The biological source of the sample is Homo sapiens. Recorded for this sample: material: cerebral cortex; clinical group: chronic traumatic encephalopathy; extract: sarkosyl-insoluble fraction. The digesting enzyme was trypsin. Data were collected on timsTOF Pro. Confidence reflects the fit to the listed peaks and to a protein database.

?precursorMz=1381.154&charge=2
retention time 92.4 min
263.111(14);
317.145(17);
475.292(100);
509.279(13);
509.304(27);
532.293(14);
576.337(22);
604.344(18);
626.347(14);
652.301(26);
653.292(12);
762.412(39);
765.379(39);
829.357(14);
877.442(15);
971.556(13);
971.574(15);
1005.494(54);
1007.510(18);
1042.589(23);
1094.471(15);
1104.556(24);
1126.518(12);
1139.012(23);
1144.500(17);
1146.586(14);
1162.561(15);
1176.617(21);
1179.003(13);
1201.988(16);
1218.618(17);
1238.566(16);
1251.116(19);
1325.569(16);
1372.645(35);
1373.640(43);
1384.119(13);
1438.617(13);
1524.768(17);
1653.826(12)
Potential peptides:
  ILM[Oxidation]YDITNEESFNAVQDWSTQIK | 0.90
Mods: oxidation on M3 | Molecular formula: C122H185N29O42S | Calculated mass: 2760.2953 Da | Backbone bonds with an ion: 9 of 22 | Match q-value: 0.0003
Interpreted peaks:
263.111(14) unknown;
317.145(17) internal STQ;
475.292(100) unknown;
509.279(13) unknown;
509.304(27) unknown;
532.293(14) unknown;
576.337(22) y5;
604.344(18) unknown;
626.347(14) unknown;
652.301(26) b5;
653.292(12) unknown;
762.412(39) y6;
765.379(39) b6;
829.357(14) unknown;
877.442(15) y7;
971.556(13) unknown;
971.574(15) unknown;
1005.494(54) y8;
1007.510(18) unknown;
1042.589(23) unknown;
1094.471(15) unknown;
1104.556(24) y9;
1126.518(12) unknown;
1139.012(23) unknown;
1144.500(17) unknown;
1146.586(14) unknown;
1162.561(15) unknown;
1176.617(21) unknown;
1179.003(13) unknown;
1201.988(16) unknown;
1218.618(17) unknown;
1238.566(16) b10;
1251.116(19) unknown;
1325.569(16) b11;
1372.645(35) parent-17^2+;
1373.640(43) unknown;
1384.119(13) unknown;
1438.617(13) unknown;
1524.768(17) unknown;
1653.826(12) unknown